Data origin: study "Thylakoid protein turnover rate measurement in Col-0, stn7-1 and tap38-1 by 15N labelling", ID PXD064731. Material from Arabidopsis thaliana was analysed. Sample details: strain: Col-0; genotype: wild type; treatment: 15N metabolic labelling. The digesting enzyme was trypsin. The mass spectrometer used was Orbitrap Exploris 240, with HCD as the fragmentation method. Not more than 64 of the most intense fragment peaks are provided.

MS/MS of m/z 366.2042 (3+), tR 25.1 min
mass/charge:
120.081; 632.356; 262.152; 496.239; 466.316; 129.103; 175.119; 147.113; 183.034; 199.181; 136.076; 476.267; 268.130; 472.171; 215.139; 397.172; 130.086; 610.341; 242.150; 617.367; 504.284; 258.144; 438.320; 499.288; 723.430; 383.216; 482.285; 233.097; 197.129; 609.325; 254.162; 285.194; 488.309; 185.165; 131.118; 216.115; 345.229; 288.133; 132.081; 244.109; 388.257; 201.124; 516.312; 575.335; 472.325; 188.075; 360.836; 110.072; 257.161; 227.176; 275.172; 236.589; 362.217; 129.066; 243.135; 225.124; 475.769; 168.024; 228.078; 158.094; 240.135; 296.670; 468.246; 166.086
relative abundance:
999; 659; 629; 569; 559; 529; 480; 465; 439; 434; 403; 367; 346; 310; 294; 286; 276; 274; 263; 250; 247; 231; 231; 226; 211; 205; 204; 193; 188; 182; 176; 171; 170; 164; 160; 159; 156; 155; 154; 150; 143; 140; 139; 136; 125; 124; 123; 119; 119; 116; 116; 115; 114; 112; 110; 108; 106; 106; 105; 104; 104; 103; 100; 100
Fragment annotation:
175.119,y1
383.216,y3
482.285,y4
610.341,y5
723.430,y6
362.217,y6^2+
158.094,y1-NH3
233.097,a2
110.072,Imm-H
Best match: MEILQVHAR, highly likely, 90%
Elemental formula: C47H81N15O13S
Bond coverage: 5 of 8
Precursor neutral mass: 1095.591 Da
Residues whose order the peaks leave open: M1-I3, H7-A8